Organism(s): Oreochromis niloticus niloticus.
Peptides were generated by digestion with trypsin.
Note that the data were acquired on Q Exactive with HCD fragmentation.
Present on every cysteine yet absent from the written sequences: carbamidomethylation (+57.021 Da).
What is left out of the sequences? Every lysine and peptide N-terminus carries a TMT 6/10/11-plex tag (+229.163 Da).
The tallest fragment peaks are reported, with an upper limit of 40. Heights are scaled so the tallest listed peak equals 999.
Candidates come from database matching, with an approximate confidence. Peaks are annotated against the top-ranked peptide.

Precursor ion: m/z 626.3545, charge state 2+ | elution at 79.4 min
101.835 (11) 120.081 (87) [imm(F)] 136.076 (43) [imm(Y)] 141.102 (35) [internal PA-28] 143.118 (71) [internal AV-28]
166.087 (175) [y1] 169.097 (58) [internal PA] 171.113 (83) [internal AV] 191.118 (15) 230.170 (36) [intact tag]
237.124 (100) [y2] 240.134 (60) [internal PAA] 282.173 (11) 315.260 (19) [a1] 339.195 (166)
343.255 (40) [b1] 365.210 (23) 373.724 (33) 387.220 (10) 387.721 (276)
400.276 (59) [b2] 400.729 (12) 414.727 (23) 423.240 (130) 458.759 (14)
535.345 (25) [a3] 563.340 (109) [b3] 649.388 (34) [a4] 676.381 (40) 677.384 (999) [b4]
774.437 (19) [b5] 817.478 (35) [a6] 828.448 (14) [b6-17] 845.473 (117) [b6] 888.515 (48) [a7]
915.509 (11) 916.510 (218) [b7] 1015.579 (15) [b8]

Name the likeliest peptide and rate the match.
IGYNPAAVAF
Match confidence: 0.99

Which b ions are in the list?
b1, b2, b3, b4, b5, b6, b7 and b8.